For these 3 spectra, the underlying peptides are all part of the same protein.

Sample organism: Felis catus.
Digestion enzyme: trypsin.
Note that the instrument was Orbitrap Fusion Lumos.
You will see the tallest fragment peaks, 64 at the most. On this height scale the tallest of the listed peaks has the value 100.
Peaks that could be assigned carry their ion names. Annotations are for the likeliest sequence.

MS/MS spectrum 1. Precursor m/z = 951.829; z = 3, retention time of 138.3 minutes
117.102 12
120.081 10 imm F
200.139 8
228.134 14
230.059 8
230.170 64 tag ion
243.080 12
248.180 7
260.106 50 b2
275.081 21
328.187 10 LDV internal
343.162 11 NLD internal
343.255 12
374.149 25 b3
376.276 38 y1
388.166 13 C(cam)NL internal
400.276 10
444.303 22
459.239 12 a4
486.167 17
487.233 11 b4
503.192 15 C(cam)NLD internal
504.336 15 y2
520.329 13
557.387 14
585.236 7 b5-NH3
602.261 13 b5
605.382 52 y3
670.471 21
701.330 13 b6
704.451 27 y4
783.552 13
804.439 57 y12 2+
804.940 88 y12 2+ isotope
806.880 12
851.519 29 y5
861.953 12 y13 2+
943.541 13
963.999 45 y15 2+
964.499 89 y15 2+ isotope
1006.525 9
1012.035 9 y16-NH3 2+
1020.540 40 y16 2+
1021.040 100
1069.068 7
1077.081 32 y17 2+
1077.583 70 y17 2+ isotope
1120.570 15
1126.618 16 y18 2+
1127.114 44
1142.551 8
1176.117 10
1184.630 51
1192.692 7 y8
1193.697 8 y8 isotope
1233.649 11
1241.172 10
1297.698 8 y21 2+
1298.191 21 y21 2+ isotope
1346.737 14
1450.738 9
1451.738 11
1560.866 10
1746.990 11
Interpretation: VC(cam)NLDVILGFDGSRDQNVFVTQK(tmt)
Match probability: 99%

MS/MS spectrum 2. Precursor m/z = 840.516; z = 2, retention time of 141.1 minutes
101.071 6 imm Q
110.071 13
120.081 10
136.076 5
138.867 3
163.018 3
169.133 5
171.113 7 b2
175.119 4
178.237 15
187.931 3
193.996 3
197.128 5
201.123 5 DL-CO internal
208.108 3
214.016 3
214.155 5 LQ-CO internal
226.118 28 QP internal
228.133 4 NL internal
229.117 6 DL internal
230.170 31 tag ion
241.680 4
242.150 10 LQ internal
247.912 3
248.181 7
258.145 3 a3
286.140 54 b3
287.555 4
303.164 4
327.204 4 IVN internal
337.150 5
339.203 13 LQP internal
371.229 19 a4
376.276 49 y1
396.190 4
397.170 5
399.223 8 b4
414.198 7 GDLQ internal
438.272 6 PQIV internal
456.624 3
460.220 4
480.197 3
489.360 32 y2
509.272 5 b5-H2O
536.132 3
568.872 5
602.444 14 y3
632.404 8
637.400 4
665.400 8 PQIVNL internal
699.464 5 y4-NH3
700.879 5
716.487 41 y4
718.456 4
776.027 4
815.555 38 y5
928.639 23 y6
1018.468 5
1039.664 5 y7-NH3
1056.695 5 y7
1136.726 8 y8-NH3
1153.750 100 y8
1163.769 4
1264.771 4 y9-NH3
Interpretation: IGDLQPQIVNLLK(tmt)
Match probability: 99%

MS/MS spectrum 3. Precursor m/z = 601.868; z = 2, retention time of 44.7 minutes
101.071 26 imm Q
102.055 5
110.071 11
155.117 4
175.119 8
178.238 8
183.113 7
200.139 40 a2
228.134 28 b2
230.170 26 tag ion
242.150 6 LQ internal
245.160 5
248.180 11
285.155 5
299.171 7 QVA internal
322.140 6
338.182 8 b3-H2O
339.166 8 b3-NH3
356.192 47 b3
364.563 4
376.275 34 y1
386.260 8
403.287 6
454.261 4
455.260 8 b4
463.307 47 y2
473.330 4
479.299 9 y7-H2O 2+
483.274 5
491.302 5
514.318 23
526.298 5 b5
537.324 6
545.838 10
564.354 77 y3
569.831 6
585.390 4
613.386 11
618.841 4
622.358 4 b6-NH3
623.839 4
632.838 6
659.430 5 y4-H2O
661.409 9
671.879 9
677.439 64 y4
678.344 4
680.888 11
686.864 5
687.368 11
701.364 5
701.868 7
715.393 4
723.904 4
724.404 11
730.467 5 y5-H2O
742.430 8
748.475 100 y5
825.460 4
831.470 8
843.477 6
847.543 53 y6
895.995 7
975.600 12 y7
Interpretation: NLQVALTSK(tmt)
Match probability: 99%

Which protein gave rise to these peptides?
Collagen type VI alpha 3 chain (COL6A3, A0ABI7X184).